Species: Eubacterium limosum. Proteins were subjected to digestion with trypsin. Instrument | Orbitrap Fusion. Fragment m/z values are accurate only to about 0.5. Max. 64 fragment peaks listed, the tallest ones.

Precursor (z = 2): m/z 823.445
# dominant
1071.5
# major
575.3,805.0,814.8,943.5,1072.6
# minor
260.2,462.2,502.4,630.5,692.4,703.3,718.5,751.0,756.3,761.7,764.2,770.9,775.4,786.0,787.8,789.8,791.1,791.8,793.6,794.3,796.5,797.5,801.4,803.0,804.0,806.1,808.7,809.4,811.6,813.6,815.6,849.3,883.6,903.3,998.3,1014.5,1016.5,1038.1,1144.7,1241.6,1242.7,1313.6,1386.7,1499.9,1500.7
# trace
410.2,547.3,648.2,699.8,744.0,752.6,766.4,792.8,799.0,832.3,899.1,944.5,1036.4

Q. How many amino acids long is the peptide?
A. 16 residues in total.

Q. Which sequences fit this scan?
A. DFAAGIGAEAIQELLK [0.99]

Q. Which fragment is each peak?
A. y10 = 1071.5, y10 iso1 = 1072.6, precursor-H2O++ = 814.8, b6 = 575.3, y8 = 943.5, b8 = 703.3, y7-H2O = 796.5, b12 = 1144.7, b15 = 1499.9, b11 = 1016.5, y14++ = 692.4, y5 = 630.5, y4 = 502.4, b14 = 1386.7, b5 = 462.2, b10 = 903.3, y12 = 1241.6, b15 iso1 = 1500.7, y9 = 1014.5, y2 = 260.2, b9 = 832.3, y8 iso1 = 944.5, a6 = 547.3

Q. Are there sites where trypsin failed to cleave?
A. There are none.